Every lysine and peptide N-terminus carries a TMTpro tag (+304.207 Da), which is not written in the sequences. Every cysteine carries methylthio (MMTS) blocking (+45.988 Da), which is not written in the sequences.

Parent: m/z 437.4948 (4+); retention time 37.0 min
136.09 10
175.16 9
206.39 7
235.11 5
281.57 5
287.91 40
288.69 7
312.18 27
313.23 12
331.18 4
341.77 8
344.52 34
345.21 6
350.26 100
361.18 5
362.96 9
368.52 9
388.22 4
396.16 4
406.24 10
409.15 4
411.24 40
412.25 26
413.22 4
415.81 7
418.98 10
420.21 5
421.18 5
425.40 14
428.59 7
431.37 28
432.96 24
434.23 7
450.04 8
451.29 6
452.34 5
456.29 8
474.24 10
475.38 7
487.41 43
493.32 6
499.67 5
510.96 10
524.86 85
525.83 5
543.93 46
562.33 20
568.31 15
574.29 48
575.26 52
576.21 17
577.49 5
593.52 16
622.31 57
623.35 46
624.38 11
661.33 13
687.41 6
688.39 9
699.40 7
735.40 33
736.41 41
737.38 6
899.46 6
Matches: {"EQVLHHPQLGER": "99%"}
Modified residues: only the fixed ones
Formula: C70[13C]7H124N22[15N]2O22
Theoretical neutral mass: 1745.9498 Da
Precursor mass error: +0.2 ppm
Explained intensity: 35%
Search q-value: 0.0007
Protein match: Chromodomain-helicase-DNA-binding protein 7 (CHD7, Q9P2D1)
Location: 2066-2077
Precursor neutral mass: 1745.950 Da
Peak labels: 350.26 (y6++); 524.86 (b6++); 543.93 (y9++); 487.41 (y8++); 562.33 (b2+); 593.52 (y10++); 425.40 (b8+++); 661.33 (b3+); 418.98 (y7++); 406.24 (a1+); 474.24 (y4+); 175.16 (y1+); 362.96 (y9+++); 434.23 (b1+); 699.40 (y6+); 361.18 (y3+)

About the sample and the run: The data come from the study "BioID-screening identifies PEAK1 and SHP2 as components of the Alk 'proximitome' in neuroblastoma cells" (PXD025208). Taxonomy: Homo sapiens. Conditions of this sample: strain: neuroblastoma cell line expressing inducible ALK-BirA*; material: cells; extract: streptavidin pull-down of biotinylated proteins. The peptides come from proteins digested with trypsin. Mass spectrometer Orbitrap Fusion Lumos, fragmentation CID. The fragment scans are low resolution (about ±0.5 m/z).